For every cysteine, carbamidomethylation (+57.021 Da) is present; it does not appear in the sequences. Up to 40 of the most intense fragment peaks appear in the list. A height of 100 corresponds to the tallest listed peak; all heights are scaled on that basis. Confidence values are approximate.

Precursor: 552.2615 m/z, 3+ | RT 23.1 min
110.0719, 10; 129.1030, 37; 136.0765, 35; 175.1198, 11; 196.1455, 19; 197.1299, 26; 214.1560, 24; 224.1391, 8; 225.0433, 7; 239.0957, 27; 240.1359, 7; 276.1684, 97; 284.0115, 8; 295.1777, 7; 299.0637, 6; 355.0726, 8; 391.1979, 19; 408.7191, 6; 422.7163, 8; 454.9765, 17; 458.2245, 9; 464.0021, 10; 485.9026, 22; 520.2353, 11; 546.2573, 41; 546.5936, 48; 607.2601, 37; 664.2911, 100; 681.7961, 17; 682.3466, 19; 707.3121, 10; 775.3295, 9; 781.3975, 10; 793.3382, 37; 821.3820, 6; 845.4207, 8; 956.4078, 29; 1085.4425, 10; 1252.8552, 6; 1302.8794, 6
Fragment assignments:
* 136.0765 = imm Y
* 175.1198 = y1
* 214.1560 = a2
* 224.1391 = b2-H2O
* 276.1684 = y2
* 295.1777 = b3-H2O
* 391.1979 = y3
* 422.7163 = b7-H2O^2+
* 458.2245 = AEKE internal
* 520.2353 = y4
* 546.2573 = precursor-H2O^3+
* 546.5936 = precursor-H2O^3+ M+1
* 607.2601 = y5
* 664.2911 = y6
* 681.7961 = b12-NH3^2+
* 682.3466 = b6-NH3
* 707.3121 = y12^2+
* 775.3295 = y7-H2O
* 793.3382 = y7
* 845.4207 = b7-NH3
* 956.4078 = y8
* 1085.4425 = y9
Peptide candidates:
* QLAEKEYEGSEDTR [almost certain, 99%]
Explained intensity: 71%
Bonds covered: 10 of 13
Source protein: Angiomotin (AMOT, Q4VCS5)
Precursor neutral mass: 1653.763 Da
Order not shown by the fragments: Q1-L2, A3-K5

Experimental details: Sample species: Homo sapiens. The digesting enzyme was trypsin. Precursors were fragmented using HCD.